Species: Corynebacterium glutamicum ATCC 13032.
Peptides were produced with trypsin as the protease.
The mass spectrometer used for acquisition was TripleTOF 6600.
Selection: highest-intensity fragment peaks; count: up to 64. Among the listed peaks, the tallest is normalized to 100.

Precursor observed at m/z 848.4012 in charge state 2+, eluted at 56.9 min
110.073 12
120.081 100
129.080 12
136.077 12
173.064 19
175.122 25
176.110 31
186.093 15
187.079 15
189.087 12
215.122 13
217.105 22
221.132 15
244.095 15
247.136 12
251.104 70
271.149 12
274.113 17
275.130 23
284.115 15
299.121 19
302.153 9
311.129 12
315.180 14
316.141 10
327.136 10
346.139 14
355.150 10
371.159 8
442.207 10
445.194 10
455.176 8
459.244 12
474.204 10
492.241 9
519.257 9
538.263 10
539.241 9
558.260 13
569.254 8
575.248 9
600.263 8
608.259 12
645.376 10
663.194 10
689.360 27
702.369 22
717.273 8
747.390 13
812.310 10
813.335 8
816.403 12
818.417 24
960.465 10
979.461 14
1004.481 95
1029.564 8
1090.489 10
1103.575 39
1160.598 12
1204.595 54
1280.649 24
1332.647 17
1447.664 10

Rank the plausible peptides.
FTDGATVWENGETIR [99%]

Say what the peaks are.
immonium F = 120.081; y1 = 175.122; a2 = 221.132; internal DGA = 244.095; b3-H2O = 346.139; b5-H2O = 474.204; b6-H2O = 575.248; y6 = 689.360; y7 = 818.417; y8 = 1004.481; y10 = 1204.595; y12 = 1332.647; y13 = 1447.664

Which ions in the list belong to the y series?
y1, y6, y7, y8, y10, y12 and y13.